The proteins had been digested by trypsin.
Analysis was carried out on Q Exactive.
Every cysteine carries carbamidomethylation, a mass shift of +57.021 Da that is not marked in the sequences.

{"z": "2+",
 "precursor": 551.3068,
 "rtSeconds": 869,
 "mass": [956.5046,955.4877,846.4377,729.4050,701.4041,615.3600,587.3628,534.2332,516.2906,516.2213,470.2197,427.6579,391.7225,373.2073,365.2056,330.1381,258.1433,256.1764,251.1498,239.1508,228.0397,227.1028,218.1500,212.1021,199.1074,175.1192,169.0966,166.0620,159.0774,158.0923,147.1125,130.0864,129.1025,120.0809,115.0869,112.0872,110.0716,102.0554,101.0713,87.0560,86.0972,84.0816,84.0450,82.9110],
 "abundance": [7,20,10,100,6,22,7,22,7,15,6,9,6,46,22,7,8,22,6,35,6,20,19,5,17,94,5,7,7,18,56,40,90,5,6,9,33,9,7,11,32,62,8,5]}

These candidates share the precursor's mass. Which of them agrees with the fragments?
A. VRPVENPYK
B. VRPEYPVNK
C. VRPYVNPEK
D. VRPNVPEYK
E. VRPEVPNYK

C fits best. A count of matched b and y ions gives 4 for A, 4 for B, 9 for C, 4 for D and 4 for E.

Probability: 0.99
Matched peaks:
- 729.4050: b6
- 129.1025: y1-H2O
- 84.0816: immonium K-NH3
- 147.1125: y1
- 373.2073: y3
- 130.0864: y1-NH3
- 239.1508: b2-NH3
- 365.2056: b6 2+
- 615.3600: b5
- 256.1764: b2
- 227.1028: int. PE
- 955.4877: b8
- 199.1074: int. PE-CO
- 87.0560: immonium N
- 846.4377: y7
- 112.0872: immonium R-NH3
- 102.0554: immonium E
- 84.0450: immonium E-H2O
- 258.1433: y2-H2O
- 587.3628: a5
- 516.2906: b4
- 470.2197: y4-NH3
- 701.4041: a6
- 212.1021: int. NP